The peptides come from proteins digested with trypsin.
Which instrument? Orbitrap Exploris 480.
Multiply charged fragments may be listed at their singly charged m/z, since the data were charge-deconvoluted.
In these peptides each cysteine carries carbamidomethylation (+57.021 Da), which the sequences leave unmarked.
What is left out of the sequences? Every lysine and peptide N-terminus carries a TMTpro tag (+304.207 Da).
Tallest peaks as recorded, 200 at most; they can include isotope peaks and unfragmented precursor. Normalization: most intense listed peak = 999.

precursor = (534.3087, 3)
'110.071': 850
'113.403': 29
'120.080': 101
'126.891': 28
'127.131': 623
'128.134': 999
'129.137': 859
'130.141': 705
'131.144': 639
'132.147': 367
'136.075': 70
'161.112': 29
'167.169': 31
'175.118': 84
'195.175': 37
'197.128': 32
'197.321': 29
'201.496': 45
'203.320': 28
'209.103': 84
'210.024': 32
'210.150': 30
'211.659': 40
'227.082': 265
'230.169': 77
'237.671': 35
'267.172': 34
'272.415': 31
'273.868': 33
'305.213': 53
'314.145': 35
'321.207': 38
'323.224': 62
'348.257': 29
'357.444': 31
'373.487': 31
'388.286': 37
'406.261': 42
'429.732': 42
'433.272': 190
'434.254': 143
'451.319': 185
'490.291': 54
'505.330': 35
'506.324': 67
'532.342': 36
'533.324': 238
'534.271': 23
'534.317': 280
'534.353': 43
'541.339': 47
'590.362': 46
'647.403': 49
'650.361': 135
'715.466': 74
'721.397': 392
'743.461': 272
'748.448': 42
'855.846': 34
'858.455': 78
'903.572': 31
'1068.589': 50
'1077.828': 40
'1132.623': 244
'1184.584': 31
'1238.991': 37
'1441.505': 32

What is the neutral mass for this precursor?
Applying (m/z − 1.00728) × 3 yields 1599.904 Da.

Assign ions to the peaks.
y1 at 175.118, y5 at 650.361, y6 at 721.397, y7 at 858.455, y7 2+ at 429.732, y9 at 1068.589, b1 at 434.254, b4 at 743.461, a1 at 406.261, a2 at 505.330, a4 at 715.466, VP internal at 197.128, HA internal at 209.103, immonium H at 110.071, immonium F at 120.080, cleaved tag at 305.213, tag reporter at 127.131, tag reporter at 128.134, tag reporter at 129.137, tag reporter at 130.141, tag reporter at 131.144, tag reporter at 132.147

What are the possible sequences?
EVPLHAVFTQR
Assignment confidence: 98%
Runners-up: -

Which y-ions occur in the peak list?
y1, y5, y6, y7 and y9.

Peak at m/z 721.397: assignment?
The m/z 721.397 peak is y6, meaning the last 6 residues (AVFTQR), charge 1+.